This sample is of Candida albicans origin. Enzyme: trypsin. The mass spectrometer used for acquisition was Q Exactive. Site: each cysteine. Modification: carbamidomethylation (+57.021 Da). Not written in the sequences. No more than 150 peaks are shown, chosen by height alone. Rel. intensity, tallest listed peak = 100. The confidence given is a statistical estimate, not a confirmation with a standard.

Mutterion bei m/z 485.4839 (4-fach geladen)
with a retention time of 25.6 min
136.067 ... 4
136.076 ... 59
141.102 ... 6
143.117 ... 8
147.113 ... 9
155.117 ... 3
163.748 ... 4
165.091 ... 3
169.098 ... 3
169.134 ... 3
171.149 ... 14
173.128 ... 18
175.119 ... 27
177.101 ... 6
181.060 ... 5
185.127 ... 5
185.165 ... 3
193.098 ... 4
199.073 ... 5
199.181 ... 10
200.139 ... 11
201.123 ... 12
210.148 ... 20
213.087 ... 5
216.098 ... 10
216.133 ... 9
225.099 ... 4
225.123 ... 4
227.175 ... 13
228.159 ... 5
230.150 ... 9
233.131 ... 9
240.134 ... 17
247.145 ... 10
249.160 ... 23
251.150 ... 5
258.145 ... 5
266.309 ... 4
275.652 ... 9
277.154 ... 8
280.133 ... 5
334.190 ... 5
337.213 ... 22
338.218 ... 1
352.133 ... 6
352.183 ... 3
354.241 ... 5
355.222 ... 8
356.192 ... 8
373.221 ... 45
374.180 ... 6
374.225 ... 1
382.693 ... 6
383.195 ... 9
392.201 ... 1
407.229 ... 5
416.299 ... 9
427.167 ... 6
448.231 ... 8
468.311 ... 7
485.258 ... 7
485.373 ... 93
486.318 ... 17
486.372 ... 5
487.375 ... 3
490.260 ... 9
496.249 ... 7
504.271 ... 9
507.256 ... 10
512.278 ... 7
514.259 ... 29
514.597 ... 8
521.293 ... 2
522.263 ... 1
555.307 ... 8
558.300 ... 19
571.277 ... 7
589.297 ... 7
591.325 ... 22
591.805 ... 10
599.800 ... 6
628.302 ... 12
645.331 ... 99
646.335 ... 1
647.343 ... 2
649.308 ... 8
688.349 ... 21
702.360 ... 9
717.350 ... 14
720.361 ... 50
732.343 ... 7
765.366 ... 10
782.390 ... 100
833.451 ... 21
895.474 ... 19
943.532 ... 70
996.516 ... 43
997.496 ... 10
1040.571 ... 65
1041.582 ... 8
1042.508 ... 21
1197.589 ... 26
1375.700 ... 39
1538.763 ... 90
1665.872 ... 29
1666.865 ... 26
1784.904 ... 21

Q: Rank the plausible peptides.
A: SQKYADGFM(+15.99)IHSGQPTR, 99%

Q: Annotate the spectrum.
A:
175.119	y1 +R
373.221	y3 +PT
558.300	y5 +GQ
645.331	y6 +S
782.390	y7 +H
895.474	y8 +I
1042.508	y9 +M(+15.99)
216.098	b2 +SQ
507.256	b4 +KY
356.192	y3-NH3
628.302	y6-NH3
765.366	y7-NH3
382.693	y7-H2O++
199.073	b2-NH3
352.133	int GFM(+15.99)
136.076	Imm-Y
374.225	y3 iso1
646.335	y6 iso1
Apparently also in the isolation window: AKSSSQQLIYIESNSKR/4 at m/z 485.51, with b2 200.139, b6 589.297, y5 591.325, b7 717.350, y6 720.361, y7 833.451, y8 996.516